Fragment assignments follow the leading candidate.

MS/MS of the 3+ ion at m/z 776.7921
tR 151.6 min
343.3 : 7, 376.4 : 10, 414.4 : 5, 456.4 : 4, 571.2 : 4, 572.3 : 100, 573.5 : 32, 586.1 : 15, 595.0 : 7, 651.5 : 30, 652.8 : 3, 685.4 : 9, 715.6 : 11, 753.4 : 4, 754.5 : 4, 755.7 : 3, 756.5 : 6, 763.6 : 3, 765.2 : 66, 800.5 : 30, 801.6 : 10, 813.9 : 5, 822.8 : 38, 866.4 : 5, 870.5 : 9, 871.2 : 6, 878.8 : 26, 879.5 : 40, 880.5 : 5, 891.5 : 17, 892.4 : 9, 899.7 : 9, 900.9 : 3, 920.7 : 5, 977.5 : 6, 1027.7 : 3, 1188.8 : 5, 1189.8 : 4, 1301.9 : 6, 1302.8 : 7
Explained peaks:
y_1 376.4
y_3 572.3
y_4 685.4
y_4++ 343.3
y_5 800.5
y_6 899.7
y_7 1027.7
y_8++ 571.2
b_2 414.4
b_6 891.5
b_9 1188.8
b_9++ 595.0
b_10 1301.9
b_10++ 651.5
b_11++ 715.6
b_12++ 765.2
b_13++ 822.8
b_14++ 878.8
b_9-H2O++ 586.1
y_3 M+1 573.5
y_5 M+1 801.6
b_6 M+1 892.4
b_9 M+1 1189.8
b_10 M+1 1302.8
Best candidate: [+229.1629]-AIFSNEPSLLQVDLPVK[+229.1629]
Posterior probability: 0.99
Other possibilities: none in contention
Mods: a TMT 6/10/11-plex tag on the N-terminus and a TMT 6/10/11-plex tag on K17
Formula: C102[13C]8H180N22[15N]2O30
Calculated monoisotopic mass: 2327.3506 Da
Precursor mass error: +1.6 ppm
Intensity explained: 81%
Bond coverage: 9 of 16
Cleavage: one end was not made by the enzyme
Stretches of unproven order: A1-I2, F3-E6, P7-L9, P15-V16

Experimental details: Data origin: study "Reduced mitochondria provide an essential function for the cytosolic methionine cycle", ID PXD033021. This one is from Paratrimastix pyriformis. Sample details: material: cells; tmt channels: differential centrifugation subcellular fractions (LOPIT). The sample was digested using trypsin. How were the spectra acquired? On Orbitrap Fusion, using CID. The fragment scans are low resolution (about ±0.5 m/z).